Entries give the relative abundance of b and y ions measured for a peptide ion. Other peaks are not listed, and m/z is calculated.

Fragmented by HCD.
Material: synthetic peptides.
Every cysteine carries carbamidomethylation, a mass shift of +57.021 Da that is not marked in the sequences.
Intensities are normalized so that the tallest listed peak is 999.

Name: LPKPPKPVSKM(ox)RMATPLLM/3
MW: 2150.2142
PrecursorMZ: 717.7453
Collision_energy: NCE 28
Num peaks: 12
150.058 296 y1
211.144 98 b2
263.142 266 y2
339.239 119 b3
473.279 89 y4
753.936 37 b13²⁺
839.978 247 b15²⁺
888.505 67 b16²⁺
906.998 229 y16²⁺
945.047 999 b17²⁺
971.046 44 y17²⁺
1001.589 286 b18²⁺

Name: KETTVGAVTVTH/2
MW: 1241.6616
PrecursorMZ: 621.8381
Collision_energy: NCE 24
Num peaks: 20
156.077 999 y1
257.124 672 y2
258.145 101 b2
356.193 104 y3
359.193 102 b3
457.241 227 y4
460.240 84 b4
556.309 127 y5
559.309 322 b5
627.346 102 y6
684.367 731 y7
687.367 95 b7
783.436 190 y8
786.436 184 b8
884.484 178 y9
887.483 127 b9
985.531 520 y10
986.552 444 b10
1087.599 489 b11
1114.574 313 y11

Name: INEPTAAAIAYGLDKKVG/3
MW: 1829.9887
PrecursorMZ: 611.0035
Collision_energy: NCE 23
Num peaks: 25
175.108 11 y2
228.134 312 b2
303.203 14 y3
357.177 243 b3
358.719 4 y7²⁺
431.298 23 y4
440.250 14 y8²⁺
475.769 16 y9²⁺
532.311 15 y10²⁺
546.325 11 y5
555.277 5 b5
567.830 34 y11²⁺
603.348 67 y12²⁺
638.867 42 y13²⁺
659.409 8 y6
689.390 119 y14²⁺
716.430 28 y7
737.917 999 y15²⁺
768.389 15 b8
802.438 421 y16²⁺
859.460 300 y17²⁺
879.493 30 y8
950.531 25 y9
1063.615 8 y10
1134.652 8 y11

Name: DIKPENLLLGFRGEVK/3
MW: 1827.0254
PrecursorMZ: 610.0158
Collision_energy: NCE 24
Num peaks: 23
147.113 64 y1
229.118 26 b2
246.181 184 y2
357.213 17 b3
405.721 10 b7²⁺
453.264 17 y8²⁺
462.263 15 b8²⁺
566.348 9 y10²⁺
623.369 11 y11²⁺
687.891 13 y12²⁺
697.352 29 b6
698.901 9 b12²⁺
727.412 13 b13²⁺
735.415 16 y6
736.417 999 y13²⁺
791.933 266 b14²⁺
792.436 333 y7
800.464 169 y14²⁺
810.436 44 b7
841.467 57 b15²⁺
905.520 55 y8
923.520 28 b8
1018.604 10 y9

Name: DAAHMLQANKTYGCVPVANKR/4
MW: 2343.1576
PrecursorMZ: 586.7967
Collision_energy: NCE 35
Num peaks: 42
175.119 238 y1
187.071 83 b2
198.087 4 b4²⁺
209.132 6 y3²⁺
244.651 20 y4²⁺
258.108 15 b3
263.608 4 b5²⁺
294.185 20 y5²⁺
303.214 33 y2
320.150 8 b6²⁺
342.711 555 y6²⁺
384.179 40 b7²⁺
392.245 9 y7²⁺
395.167 200 b4
417.257 68 y3
419.697 11 b8²⁺
467.891 6 b13³⁺
476.719 5 b9²⁺
488.294 497 y4
500.771 11 y9²⁺
526.208 176 b5
540.766 11 b10²⁺
582.303 69 y10²⁺
587.362 318 y5
591.290 40 b11²⁺
632.827 15 y11²⁺
639.292 134 b6
643.310 4 b18³⁺
672.822 20 b12²⁺
684.415 999 y6
696.874 8 y12²⁺
701.333 53 b13²⁺
767.350 128 b7
781.348 27 b14²⁺
783.484 16 y7
830.882 7 b15²⁺
838.388 61 b8
943.514 7 y8
952.431 48 b9
1000.536 17 y9
1080.526 8 b10
1163.599 4 y10

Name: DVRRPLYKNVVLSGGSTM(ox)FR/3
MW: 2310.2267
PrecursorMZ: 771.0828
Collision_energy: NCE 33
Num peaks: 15
175.119 988 y1
322.187 99 y2
450.756 154 b7²⁺
514.804 327 b8²⁺
527.305 122 b4
571.825 395 b9²⁺
621.359 427 b10²⁺
670.893 999 b11²⁺
727.436 500 b12²⁺
827.973 191 b15²⁺
858.377 498 y8
871.489 171 b16²⁺
900.505 190 b7
971.461 474 y9
1070.530 285 y10